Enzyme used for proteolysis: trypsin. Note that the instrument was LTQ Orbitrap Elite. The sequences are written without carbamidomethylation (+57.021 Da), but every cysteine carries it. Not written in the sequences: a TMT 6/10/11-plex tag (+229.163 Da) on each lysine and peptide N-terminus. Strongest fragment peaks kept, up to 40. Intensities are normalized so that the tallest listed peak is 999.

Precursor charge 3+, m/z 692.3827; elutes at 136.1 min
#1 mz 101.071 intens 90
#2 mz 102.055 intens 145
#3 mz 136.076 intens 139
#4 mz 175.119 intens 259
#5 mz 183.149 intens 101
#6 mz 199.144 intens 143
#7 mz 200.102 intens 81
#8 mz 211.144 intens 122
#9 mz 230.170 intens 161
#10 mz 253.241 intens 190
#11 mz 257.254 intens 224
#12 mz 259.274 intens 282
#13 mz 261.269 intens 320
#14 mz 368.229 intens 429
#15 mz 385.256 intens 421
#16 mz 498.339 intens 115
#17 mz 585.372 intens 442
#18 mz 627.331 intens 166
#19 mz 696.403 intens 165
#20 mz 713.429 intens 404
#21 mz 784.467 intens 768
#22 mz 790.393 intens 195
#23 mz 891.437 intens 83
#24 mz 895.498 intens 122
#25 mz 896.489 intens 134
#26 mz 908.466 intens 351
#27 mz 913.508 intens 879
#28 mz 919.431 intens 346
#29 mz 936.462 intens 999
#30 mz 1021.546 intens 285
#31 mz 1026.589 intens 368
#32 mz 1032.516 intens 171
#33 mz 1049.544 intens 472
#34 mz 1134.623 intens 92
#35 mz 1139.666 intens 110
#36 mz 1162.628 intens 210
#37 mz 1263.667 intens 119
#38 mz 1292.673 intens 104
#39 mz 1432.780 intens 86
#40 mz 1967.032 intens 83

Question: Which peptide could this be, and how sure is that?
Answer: REEYELLEAQSIPLR
Assignment confidence: 99%

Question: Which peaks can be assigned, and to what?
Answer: 175.119 [y1] | 385.256 [y3] | 498.339 [y4] | 585.372 [y5] | 713.429 [y6] | 784.467 [y7] | 913.508 [y8] | 1026.589 [y9] | 1139.666 [y10] | 936.462 [b5] | 1049.544 [b6] | 1162.628 [b7] | 368.229 [y3-17] | 696.403 [y6-17] | 895.498 [y8-18] | 896.489 [y8-17] | 627.331 [b3-17] | 790.393 [b4-17] | 919.431 [b5-17] | 1032.516 [b6-17] | 908.466 [a5] | 1021.546 [a6] | 183.149 [int(IP-28)] | 200.102 [int(AQ)] | 211.144 [int(IP)] | 101.071 [imm(Q)] | 102.055 [imm(E)] | 136.076 [imm(Y)] | 230.170 [whole tag]

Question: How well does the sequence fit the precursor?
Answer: Taking 692.3827 as the calculated m/z, the error equals +0.1 ppm.

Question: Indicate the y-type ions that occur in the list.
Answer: y1, y3, y4, y5, y6, y7, y8, y9 and y10.